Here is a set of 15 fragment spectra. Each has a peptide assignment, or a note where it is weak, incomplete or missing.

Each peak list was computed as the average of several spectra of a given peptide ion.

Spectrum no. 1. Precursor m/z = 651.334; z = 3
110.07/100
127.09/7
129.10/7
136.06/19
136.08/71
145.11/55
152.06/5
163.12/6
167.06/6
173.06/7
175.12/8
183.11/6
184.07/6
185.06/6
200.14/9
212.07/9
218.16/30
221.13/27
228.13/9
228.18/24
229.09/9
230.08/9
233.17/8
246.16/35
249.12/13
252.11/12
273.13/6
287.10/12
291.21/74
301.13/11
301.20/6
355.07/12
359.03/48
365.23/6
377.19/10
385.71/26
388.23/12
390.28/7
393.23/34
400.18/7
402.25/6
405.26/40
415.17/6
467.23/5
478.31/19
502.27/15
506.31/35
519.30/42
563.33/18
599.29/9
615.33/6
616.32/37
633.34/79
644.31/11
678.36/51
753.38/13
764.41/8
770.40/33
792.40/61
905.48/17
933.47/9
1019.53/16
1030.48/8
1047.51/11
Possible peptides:
1. (+144.10)-TFLGDNLNYHNNNK(+144.10) (99%)
Modified residues: an iTRAQ 4-plex tag on the N-terminus and an iTRAQ 4-plex tag on K14
Formula: C80[13C]6H130N24[15N]2O26
Peak assignments: [(110.07, "immonium H"), (136.08, "immonium Y"), (145.11, "tag ion"), (173.06, "internal GD"), (200.14, "internal NL-CO"), (218.16, "a1"), (228.13, "internal NL"), (229.09, "internal NN"), (230.08, "internal DN"), (246.16, "b1"), (252.11, "internal HN"), (273.13, "internal YH-CO"), (287.10, "internal GDN"), (291.21, "y1"), (301.13, "internal YH"), (365.23, "a2"), (377.19, "y5-NH3²⁺"), (385.71, "y5²⁺"), (388.23, "y2-NH3"), (393.23, "b2"), (400.18, "internal LGDN"), (405.26, "y2"), (415.17, "internal NYH"), (467.23, "y6²⁺"), (478.31, "a3"), (502.27, "y3-NH3"), (506.31, "b3"), (519.30, "y3"), (563.33, "b4"), (615.33, "y4-H2O"), (616.32, "y4-NH3"), (633.34, "y4"), (678.36, "b5"), (753.38, "y5-NH3"), (764.41, "a6"), (770.40, "y5"), (792.40, "b6"), (905.48, "b7"), (933.47, "y6"), (1019.53, "b8"), (1030.48, "y7-NH3"), (1047.51, "y7")]

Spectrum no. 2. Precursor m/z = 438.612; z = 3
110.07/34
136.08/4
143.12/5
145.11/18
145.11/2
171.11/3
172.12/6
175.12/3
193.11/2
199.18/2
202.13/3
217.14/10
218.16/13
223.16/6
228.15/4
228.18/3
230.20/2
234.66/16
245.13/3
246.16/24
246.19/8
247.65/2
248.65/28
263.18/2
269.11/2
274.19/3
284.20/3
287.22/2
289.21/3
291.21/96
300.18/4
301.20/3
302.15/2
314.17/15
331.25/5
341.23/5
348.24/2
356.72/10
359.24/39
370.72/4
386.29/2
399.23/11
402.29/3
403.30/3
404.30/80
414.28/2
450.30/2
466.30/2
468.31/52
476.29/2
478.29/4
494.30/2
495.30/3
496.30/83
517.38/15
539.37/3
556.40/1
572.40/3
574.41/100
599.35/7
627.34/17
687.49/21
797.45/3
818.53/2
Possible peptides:
1. (+144.10)-TIHMIGLLK(+144.10) (99%)
Modified residues: an iTRAQ 4-plex tag on the N-terminus and an iTRAQ 4-plex tag on K9
Formula: C55[13C]6H108N14[15N]2O13S
Peak assignments: [(110.07, "immonium H"), (143.12, "internal IG-CO"), (145.11, "tag ion"), (171.11, "internal IG"), (217.14, "internal MI-CO"), (218.16, "a1"), (245.13, "internal MI"), (246.16, "b1"), (248.65, "b3²⁺"), (269.11, "internal HM"), (274.19, "y1-NH3"), (284.20, "internal IGL"), (291.21, "y1"), (302.15, "internal MIG"), (314.17, "b4²⁺"), (331.25, "a2"), (341.23, "b2-H2O"), (359.24, "b2"), (370.72, "b5²⁺"), (386.29, "y2-H2O"), (399.23, "b6²⁺"), (404.30, "y2"), (468.31, "a3"), (496.30, "b3"), (517.38, "y3"), (556.40, "y4-H2O"), (574.41, "y4"), (599.35, "a4"), (627.34, "b4"), (687.49, "y5"), (797.45, "b6"), (818.53, "y6")]

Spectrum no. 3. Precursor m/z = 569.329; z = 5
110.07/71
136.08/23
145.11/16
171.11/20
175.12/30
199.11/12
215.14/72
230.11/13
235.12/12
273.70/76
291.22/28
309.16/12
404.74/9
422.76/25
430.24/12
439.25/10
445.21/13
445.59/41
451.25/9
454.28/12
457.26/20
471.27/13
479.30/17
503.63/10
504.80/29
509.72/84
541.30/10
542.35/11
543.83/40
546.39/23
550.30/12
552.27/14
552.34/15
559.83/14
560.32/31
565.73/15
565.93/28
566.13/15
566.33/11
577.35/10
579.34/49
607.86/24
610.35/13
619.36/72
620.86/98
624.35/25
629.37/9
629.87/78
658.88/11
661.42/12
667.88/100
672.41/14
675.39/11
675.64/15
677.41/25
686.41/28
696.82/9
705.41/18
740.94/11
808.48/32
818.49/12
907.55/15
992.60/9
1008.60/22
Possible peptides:
1. (+144.10)-VGEAAK(+144.10)LEATLHPTQTVFDVK(+144.10)R (99%)
Modified residues: an iTRAQ 4-plex tag on the N-terminus, an iTRAQ 4-plex tag on K6 and an iTRAQ 4-plex tag on K21
Formula: C119[13C]9H212N33[15N]3O36
Peak assignments: [(110.07, "immonium H"), (145.11, "tag ion"), (171.11, "internal PT-CO"), (175.12, "y1"), (199.11, "internal PT"), (215.14, "internal TL"), (230.11, "internal TQ"), (235.12, "internal HP"), (273.70, "y3²⁺"), (404.74, "y5²⁺"), (422.76, "b6²⁺"), (430.24, "b3"), (445.59, "y10³⁺"), (454.28, "y6²⁺"), (479.30, "b7²⁺"), (503.63, "b12³⁺"), (504.80, "y7²⁺"), (543.83, "b8²⁺"), (546.39, "y3"), (559.83, "y8-H2O²⁺"), (560.32, "y8-NH3²⁺"), (565.73, "precursor-H2O⁵⁺"), (565.93, "precursor-NH3⁵⁺"), (566.13, "precursor-NH3⁵⁺ 13C"), (566.33, "precursor-NH3⁵⁺ 13C2"), (579.34, "b9²⁺"), (610.35, "y9-H2O²⁺"), (619.36, "y9²⁺"), (620.86, "b10-H2O²⁺"), (629.87, "b10²⁺"), (658.88, "y10-H2O²⁺"), (661.42, "y4"), (667.88, "y10²⁺"), (677.41, "b11-H2O²⁺"), (686.41, "b11²⁺"), (808.48, "y5"), (907.55, "y6"), (1008.60, "y7")]

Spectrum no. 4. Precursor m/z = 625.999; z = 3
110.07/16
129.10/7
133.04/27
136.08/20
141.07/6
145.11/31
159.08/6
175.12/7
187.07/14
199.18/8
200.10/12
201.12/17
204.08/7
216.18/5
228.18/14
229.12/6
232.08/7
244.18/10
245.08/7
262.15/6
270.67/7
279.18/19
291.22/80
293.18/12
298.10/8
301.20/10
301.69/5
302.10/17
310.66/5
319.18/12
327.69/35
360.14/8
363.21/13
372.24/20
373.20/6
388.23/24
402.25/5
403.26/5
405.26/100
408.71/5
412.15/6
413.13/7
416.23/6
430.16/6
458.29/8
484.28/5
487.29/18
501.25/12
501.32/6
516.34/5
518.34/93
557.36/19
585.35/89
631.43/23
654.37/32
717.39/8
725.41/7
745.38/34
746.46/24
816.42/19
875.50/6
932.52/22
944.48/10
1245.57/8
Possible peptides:
1. (+144.10)-VQNVC(+57.02)AQGEDILNK(+144.10) (99%)
Modified residues: an iTRAQ 4-plex tag on the N-terminus, carbamidomethylation on C5 and an iTRAQ 4-plex tag on K14
Formula: C73[13C]6H134N22[15N]2O26S
Peak assignments: [(133.04, "immonium C(cam)"), (145.11, "tag ion"), (159.08, "internal GE-CO"), (187.07, "internal GE"), (200.10, "internal AQ"), (201.12, "internal DI-CO"), (204.08, "internal C(+57.02)A-CO"), (216.18, "a1"), (229.12, "internal DI"), (232.08, "internal C(+57.02)A"), (244.18, "b1"), (245.08, "internal ED"), (291.22, "y1"), (302.10, "internal GED"), (360.14, "internal C(+57.02)AQ"), (372.24, "b2"), (388.23, "y2-NH3"), (405.26, "y2"), (430.16, "internal QGED"), (458.29, "a3"), (501.32, "y3-NH3"), (518.34, "y3"), (557.36, "a4"), (585.35, "b4"), (631.43, "y4"), (717.39, "a5"), (745.38, "b5"), (746.46, "y5"), (816.42, "b6"), (875.50, "y6"), (932.52, "y7"), (944.48, "b7"), (1245.57, "b10")]

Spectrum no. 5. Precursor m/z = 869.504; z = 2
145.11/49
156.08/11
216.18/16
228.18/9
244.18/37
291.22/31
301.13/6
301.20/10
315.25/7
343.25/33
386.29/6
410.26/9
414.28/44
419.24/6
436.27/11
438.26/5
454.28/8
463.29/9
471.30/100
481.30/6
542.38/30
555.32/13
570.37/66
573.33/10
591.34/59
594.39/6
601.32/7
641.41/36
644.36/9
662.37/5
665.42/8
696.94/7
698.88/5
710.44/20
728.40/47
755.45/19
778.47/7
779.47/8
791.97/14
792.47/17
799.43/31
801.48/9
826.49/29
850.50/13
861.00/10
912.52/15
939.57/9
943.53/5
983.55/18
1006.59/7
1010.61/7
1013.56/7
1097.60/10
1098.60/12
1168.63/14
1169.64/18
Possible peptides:
1. (+144.10)-VVAGVANALAHK(+144.10)YH (99%)
Modified residues: an iTRAQ 4-plex tag on the N-terminus and an iTRAQ 4-plex tag on K12
Formula: C74[13C]6H128N22[15N]2O19
Peak assignments: [(145.11, "tag ion"), (156.08, "y1"), (216.18, "a1"), (244.18, "b1"), (301.13, "y2-H2O"), (315.25, "a2"), (343.25, "b2"), (386.29, "a3"), (410.26, "internal HK(+144.10)"), (414.28, "b3"), (436.27, "internal K(+144.10)Y"), (471.30, "b4"), (481.30, "internal AHK(+144.10)"), (542.38, "a5"), (570.37, "b5"), (573.33, "y3-H2O"), (591.34, "y3"), (594.39, "internal LAHK(+144.10)"), (641.41, "b6"), (644.36, "internal AHK(+144.10)Y"), (710.44, "b12²⁺"), (728.40, "y4"), (755.45, "b7"), (791.97, "b13²⁺"), (792.47, "b13²⁺ 13C"), (799.43, "y5"), (826.49, "b8"), (861.00, "precursor-NH3²⁺"), (912.52, "y6"), (939.57, "b9"), (983.55, "y7"), (1010.61, "b10"), (1097.60, "y8"), (1098.60, "y8 13C"), (1168.63, "y9"), (1169.64, "y9 13C")]

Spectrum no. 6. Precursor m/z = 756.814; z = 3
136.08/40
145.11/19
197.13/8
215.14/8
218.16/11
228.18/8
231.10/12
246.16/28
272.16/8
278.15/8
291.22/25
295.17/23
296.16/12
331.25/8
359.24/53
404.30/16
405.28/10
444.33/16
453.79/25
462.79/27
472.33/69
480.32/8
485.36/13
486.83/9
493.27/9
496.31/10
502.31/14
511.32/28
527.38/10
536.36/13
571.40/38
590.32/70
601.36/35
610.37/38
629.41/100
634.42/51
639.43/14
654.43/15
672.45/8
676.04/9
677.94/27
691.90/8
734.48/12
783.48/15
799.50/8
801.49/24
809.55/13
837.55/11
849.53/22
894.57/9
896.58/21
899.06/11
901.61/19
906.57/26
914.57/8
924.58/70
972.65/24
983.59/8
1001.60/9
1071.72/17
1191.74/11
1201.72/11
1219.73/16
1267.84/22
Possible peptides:
1. (+144.10)-TIIVTELSPVVAK(+144.10)PQIK(+144.10) (99%)
Modified residues: an iTRAQ 4-plex tag on the N-terminus, an iTRAQ 4-plex tag on K13 and an iTRAQ 4-plex tag on K17
Formula: C97[13C]9H186N23[15N]3O27
Peak assignments: [(145.11, "tag ion"), (197.13, "internal PV"), (218.16, "a1"), (231.10, "internal TE"), (246.16, "b1"), (291.22, "y1"), (331.25, "a2"), (359.24, "b2"), (404.30, "y2"), (444.33, "a3"), (472.33, "b3"), (486.83, "y6²⁺"), (536.36, "y7²⁺"), (571.40, "b4"), (629.41, "y4"), (634.42, "y9²⁺"), (639.43, "internal PVVAK(+144.10)"), (654.43, "b5-H2O"), (672.45, "b5"), (677.94, "y10²⁺"), (734.48, "y11²⁺"), (783.48, "b6-H2O"), (801.49, "b6"), (849.53, "y13²⁺"), (899.06, "y14²⁺"), (901.61, "y5"), (914.57, "b7"), (972.65, "y6"), (983.59, "b8-H2O"), (1001.60, "b8"), (1071.72, "y7"), (1267.84, "y9")]

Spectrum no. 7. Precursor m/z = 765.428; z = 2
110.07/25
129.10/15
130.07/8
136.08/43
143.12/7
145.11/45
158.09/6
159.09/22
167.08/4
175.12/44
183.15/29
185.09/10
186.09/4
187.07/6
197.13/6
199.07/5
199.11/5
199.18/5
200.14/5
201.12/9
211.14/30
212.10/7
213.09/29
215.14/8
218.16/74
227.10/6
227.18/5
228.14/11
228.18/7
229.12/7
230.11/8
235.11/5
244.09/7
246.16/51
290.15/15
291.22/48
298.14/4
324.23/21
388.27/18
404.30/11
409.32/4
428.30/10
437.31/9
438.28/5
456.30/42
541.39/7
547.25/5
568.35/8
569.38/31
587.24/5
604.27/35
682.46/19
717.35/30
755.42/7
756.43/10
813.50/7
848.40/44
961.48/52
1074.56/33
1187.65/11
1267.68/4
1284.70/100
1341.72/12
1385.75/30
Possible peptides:
1. (+144.10)-TPLLLMLGQEDR (99%)
Modified residues: an iTRAQ 4-plex tag on the N-terminus
Formula: C64[13C]3H116N17[15N]O20S
Peak assignments: [(145.11, "tag ion"), (158.09, "y1-NH3"), (175.12, "y1"), (183.15, "internal PL-CO"), (186.09, "internal GQ"), (199.18, "internal LL-CO"), (211.14, "internal PL"), (218.16, "a1"), (227.18, "internal LL"), (246.16, "b1"), (290.15, "y2"), (324.23, "internal PLL"), (428.30, "a3"), (437.31, "internal PLLL"), (438.28, "b3-H2O"), (456.30, "b3"), (541.39, "a4"), (547.25, "y4"), (568.35, "internal PLLLM"), (569.38, "b4"), (587.24, "y5-NH3"), (604.27, "y5"), (682.46, "b5"), (717.35, "y6"), (756.43, "precursor-H2O²⁺"), (813.50, "b6"), (848.40, "y7"), (961.48, "y8"), (1074.56, "y9"), (1187.65, "y10"), (1267.68, "y11-NH3"), (1284.70, "y11")]

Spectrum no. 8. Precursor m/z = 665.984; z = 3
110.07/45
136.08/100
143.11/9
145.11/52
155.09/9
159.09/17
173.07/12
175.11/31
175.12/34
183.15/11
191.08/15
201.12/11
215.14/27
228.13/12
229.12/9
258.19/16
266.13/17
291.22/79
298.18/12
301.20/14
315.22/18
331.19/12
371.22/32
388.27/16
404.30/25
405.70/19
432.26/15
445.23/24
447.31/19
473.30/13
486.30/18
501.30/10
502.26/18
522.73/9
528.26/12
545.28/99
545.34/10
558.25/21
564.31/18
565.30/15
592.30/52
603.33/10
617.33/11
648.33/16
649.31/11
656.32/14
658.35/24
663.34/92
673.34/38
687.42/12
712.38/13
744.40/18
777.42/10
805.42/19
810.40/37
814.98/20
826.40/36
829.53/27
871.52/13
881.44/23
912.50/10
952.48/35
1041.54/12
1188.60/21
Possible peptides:
1. (+144.10)-W(+15.99)NFAYW(+15.99)AAHQPWSR (70%)
2. (+144.10)-WNFAYW(+15.99)AAH(+15.99)QPWSR (15%)
The doubt is over which residue is modified.
Peak assignments, taking the likeliest candidate: [(110.07, "immonium H"), (136.08, "immonium Y"), (145.11, "tag ion"), (159.09, "immonium W"), (175.12, "y1"), (405.70, "y6²⁺"), (528.26, "y4-NH3"), (545.28, "y4"), (656.32, "y5-NH3"), (673.34, "y5"), (810.40, "y6"), (881.44, "y7"), (952.48, "y8")]

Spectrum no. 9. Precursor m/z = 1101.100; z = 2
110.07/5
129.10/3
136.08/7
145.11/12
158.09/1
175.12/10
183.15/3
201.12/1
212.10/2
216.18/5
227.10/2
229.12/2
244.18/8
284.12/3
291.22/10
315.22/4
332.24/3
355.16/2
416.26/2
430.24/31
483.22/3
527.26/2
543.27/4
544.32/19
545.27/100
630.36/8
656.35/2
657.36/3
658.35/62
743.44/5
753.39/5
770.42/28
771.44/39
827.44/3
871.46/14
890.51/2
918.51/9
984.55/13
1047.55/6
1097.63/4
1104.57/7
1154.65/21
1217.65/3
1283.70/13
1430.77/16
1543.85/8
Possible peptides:
1. (+144.10)-VADDLLFEGLLTPEGAQIR (99%)
Modified residues: an iTRAQ 4-plex tag on the N-terminus
Formula: C96[13C]3H161N24[15N]O31
Peak assignments: [(145.11, "tag ion"), (158.09, "y1-NH3"), (175.12, "y1"), (201.12, "internal DL-CO"), (216.18, "a1"), (227.10, "internal PE"), (229.12, "internal DL"), (244.18, "b1"), (284.12, "internal PEG"), (315.22, "b2"), (355.16, "internal PEGA"), (416.26, "y3"), (430.24, "b3"), (483.22, "internal PEGAQ"), (527.26, "b4-H2O"), (544.32, "y5"), (545.27, "b4"), (630.36, "a5"), (658.35, "b5"), (743.44, "a6"), (753.39, "y7-NH3"), (770.42, "y7"), (771.44, "b6"), (871.46, "y8"), (890.51, "a7"), (918.51, "b7"), (984.55, "y9"), (1047.55, "b8"), (1097.63, "y10"), (1104.57, "b9"), (1154.65, "y11"), (1217.65, "b10"), (1283.70, "y12"), (1430.77, "y13"), (1543.85, "y14")]

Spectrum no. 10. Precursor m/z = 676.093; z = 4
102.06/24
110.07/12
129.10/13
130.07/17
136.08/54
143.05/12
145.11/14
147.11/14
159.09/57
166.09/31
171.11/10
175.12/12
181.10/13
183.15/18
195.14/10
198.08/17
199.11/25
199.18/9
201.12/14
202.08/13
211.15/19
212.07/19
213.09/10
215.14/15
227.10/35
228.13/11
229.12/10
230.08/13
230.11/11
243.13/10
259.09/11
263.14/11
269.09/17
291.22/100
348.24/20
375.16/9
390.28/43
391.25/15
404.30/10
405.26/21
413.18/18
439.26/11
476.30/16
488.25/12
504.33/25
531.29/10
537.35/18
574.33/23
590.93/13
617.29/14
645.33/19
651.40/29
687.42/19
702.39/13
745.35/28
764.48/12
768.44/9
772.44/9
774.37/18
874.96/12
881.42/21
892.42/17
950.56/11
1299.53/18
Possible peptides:
1. (+144.10)-VFIM(+15.99)DDC(+57.02)EEIIPEWLNFVK(+144.10) (99%)
Modified residues: an iTRAQ 4-plex tag on the N-terminus, oxidation on M4, carbamidomethylation on C7 and an iTRAQ 4-plex tag on K19
Formula: C119[13C]6H189N25[15N]2O35S2
Peak assignments: [(102.06, "immonium E"), (145.11, "tag ion"), (159.09, "immonium W"), (291.22, "y1"), (390.28, "y2"), (391.25, "b2"), (413.18, "internal PEW"), (504.33, "b3"), (537.35, "y3"), (651.40, "y4"), (702.39, "b5-CH4SO"), (764.48, "y5"), (881.42, "b6"), (950.56, "y6"), (1299.53, "b9")]

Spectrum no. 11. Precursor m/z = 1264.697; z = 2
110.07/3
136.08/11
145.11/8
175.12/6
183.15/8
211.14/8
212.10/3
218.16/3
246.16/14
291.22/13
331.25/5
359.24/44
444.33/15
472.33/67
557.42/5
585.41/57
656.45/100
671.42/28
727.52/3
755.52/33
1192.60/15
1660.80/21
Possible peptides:
1. (+144.10)-TIILAVLPANADMSTSDALQIAR (90%)
Modified residues: an iTRAQ 4-plex tag on the N-terminus
Formula: C107[13C]3H190N29[15N]O35S
Peak assignments: [(145.11, "tag ion"), (175.12, "y1"), (183.15, "internal LP-CO"), (211.14, "internal LP"), (218.16, "a1"), (246.16, "b1"), (331.25, "a2"), (359.24, "b2"), (444.33, "a3"), (472.33, "b3"), (557.42, "a4"), (585.41, "b4"), (656.45, "b5"), (671.42, "y6"), (727.52, "a6"), (755.52, "b6"), (1192.60, "y11"), (1660.80, "y16")]

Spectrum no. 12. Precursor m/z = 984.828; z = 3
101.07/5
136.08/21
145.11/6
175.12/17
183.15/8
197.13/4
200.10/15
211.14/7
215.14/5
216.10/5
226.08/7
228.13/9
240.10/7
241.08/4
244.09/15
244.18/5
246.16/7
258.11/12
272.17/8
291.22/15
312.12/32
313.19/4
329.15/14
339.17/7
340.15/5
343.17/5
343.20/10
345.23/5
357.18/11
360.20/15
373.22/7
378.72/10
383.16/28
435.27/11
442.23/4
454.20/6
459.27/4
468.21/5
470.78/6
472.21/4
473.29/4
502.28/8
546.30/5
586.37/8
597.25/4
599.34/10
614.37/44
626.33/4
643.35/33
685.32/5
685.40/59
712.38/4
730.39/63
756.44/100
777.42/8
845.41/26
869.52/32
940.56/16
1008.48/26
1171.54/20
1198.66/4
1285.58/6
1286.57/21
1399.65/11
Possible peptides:
1. (+144.10)-VEQIAAIAQELNELDYYDSPSVNAR (99%)
Modified residues: an iTRAQ 4-plex tag on the N-terminus
Formula: C126[13C]3H202N33[15N]O45
Peak assignments: [(101.07, "immonium Q"), (136.08, "immonium Y"), (145.11, "tag ion"), (175.12, "y1"), (200.10, "internal AQ"), (216.10, "internal NE-CO"), (226.08, "internal NE-H2O"), (228.13, "internal LN"), (240.10, "internal EQ-H2O"), (244.09, "internal NE"), (244.18, "b1"), (246.16, "y2"), (258.11, "internal EQ"), (313.19, "internal QIA"), (329.15, "internal AQE"), (339.17, "internal ELN-H2O"), (343.17, "y3-NH3"), (345.23, "a2"), (357.18, "internal ELN"), (360.20, "y3"), (373.22, "b2"), (442.23, "internal EQIA"), (459.27, "y4"), (472.21, "internal NELD"), (473.29, "a3"), (546.30, "y5"), (586.37, "a4"), (614.37, "b4"), (626.33, "y6-NH3"), (643.35, "y6"), (685.40, "b5"), (712.38, "y7-H2O"), (730.39, "y7"), (756.44, "b6"), (845.41, "y8"), (869.52, "b7"), (940.56, "b8"), (1008.48, "y9"), (1171.54, "y10"), (1286.57, "y11"), (1399.65, "y12")]

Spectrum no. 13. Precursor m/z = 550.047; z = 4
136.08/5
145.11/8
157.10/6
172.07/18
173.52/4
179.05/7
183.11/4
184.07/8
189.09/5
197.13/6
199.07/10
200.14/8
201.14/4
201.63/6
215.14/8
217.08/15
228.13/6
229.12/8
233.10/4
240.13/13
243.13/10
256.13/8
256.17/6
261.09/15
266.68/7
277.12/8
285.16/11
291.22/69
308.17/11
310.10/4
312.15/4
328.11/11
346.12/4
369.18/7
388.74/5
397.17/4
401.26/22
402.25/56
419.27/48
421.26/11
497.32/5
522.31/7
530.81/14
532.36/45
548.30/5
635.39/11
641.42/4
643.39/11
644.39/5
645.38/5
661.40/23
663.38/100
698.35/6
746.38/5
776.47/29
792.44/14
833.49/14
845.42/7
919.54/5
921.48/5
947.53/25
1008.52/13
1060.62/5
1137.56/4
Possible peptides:
1. (+144.10)-YLELIGNLESEMELQK(+144.10) (99%)
Modified residues: an iTRAQ 4-plex tag on the N-terminus and an iTRAQ 4-plex tag on K16
Formula: C92[13C]6H161N21[15N]2O31S
Peak assignments: [(136.08, "immonium Y"), (145.11, "tag ion"), (172.07, "internal GN"), (189.09, "internal ES-CO"), (199.07, "internal ES-H2O"), (200.14, "internal NL-CO"), (201.63, "y2-NH3²⁺"), (215.14, "internal LE-CO"), (217.08, "internal ES"), (228.13, "internal NL"), (233.10, "internal EM-CO"), (243.13, "internal LE"), (261.09, "internal EM"), (266.68, "y3²⁺"), (285.16, "internal IGN"), (291.22, "y1"), (308.17, "b1"), (328.11, "internal ESE-H2O"), (346.12, "internal ESE"), (401.26, "y2-H2O"), (402.25, "y2-NH3"), (419.27, "y2"), (421.26, "b2"), (522.31, "a3"), (532.36, "y3"), (635.39, "a4"), (643.39, "y4-H2O"), (644.39, "y4-H2O 13C"), (645.38, "b4-H2O"), (661.40, "y4"), (663.38, "b4"), (776.47, "b5"), (792.44, "y5"), (833.49, "b6"), (919.54, "a7"), (921.48, "y6"), (947.53, "b7"), (1008.52, "y7"), (1060.62, "b8"), (1137.56, "y8")]

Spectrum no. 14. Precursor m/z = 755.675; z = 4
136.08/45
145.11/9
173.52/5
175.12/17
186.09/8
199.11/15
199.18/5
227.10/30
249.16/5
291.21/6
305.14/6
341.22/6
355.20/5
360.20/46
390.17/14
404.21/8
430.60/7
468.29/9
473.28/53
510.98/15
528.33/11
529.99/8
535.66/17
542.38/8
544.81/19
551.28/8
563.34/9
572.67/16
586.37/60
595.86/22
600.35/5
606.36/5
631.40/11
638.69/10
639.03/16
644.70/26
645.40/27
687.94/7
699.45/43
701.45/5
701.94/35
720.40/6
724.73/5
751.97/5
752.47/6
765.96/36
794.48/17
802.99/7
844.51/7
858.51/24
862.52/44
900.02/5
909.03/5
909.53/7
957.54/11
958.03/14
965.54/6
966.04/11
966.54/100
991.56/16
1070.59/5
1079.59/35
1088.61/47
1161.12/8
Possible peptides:
1. (+144.10)-VK(+144.10)ESGEK(+144.10)VIQGQTDPEYLLLGQR (99%)
Modified residues: an iTRAQ 4-plex tag on the N-terminus, an iTRAQ 4-plex tag on K2 and an iTRAQ 4-plex tag on K7
Formula: C125[13C]9H223N34[15N]3O41
Peak assignments: [(136.08, "immonium Y"), (145.11, "tag ion"), (175.12, "y1"), (186.09, "internal QG"), (199.11, "internal PE-CO"), (227.10, "internal PE"), (341.22, "internal VIQ"), (360.20, "y3"), (390.17, "internal PEY"), (430.60, "b8³⁺"), (468.29, "b9³⁺"), (473.28, "y4"), (510.98, "b10³⁺"), (529.99, "b11³⁺"), (544.81, "y9²⁺"), (572.67, "b12³⁺"), (586.37, "y5"), (595.86, "b7²⁺"), (606.36, "b13³⁺"), (644.70, "b14³⁺"), (699.45, "y6"), (701.94, "b9²⁺"), (765.96, "b10²⁺"), (794.48, "b11²⁺"), (858.51, "b12²⁺"), (862.52, "y7"), (900.02, "b13-H2O²⁺"), (909.03, "b13²⁺"), (909.53, "b13²⁺ 13C"), (957.54, "b14-H2O²⁺"), (958.03, "b14-NH3²⁺"), (966.54, "b14²⁺"), (991.56, "y8"), (1070.59, "y9-H2O"), (1079.59, "b16²⁺"), (1088.61, "y9"), (1161.12, "b17²⁺")]

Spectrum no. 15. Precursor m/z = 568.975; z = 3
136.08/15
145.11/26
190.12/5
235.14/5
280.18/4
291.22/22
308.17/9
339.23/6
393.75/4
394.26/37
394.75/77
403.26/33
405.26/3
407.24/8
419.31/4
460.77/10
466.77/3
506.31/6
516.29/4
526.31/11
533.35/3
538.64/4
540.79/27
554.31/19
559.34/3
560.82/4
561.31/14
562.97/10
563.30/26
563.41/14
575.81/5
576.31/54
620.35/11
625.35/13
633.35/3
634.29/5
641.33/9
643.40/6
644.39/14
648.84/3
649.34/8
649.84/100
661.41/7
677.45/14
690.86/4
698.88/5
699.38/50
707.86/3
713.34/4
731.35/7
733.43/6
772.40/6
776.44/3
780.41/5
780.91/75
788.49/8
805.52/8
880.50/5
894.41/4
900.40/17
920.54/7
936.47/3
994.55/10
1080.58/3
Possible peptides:
1. (+144.10)-YVFAC(+57.02)DQNK(+144.10)K(+144.10) (99%)
Modified residues: an iTRAQ 4-plex tag on the N-terminus, carbamidomethylation on C5, an iTRAQ 4-plex tag on K9 and an iTRAQ 4-plex tag on K10
Formula: C68[13C]9H121N18[15N]3O20S
Peak assignments: [(136.08, "immonium Y"), (145.11, "tag ion"), (280.18, "a1"), (291.22, "y1"), (308.17, "b1"), (339.23, "y3²⁺"), (394.75, "y4-NH3²⁺"), (403.26, "y4²⁺"), (407.24, "b2"), (460.77, "y5²⁺"), (526.31, "a3"), (540.79, "y6²⁺"), (554.31, "b3"), (563.30, "precursor-NH3³⁺"), (563.41, "y2"), (576.31, "y7²⁺"), (625.35, "b4"), (641.33, "y8-NH3²⁺"), (649.84, "y8²⁺"), (677.45, "y3"), (690.86, "y9-NH3²⁺"), (699.38, "y9²⁺"), (707.86, "b9²⁺"), (788.49, "y4-NH3"), (805.52, "y4"), (900.40, "b6"), (920.54, "y5"), (1080.58, "y6")]

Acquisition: The biological material was derived from Plasmodium falciparum. Fragmentation = HCD.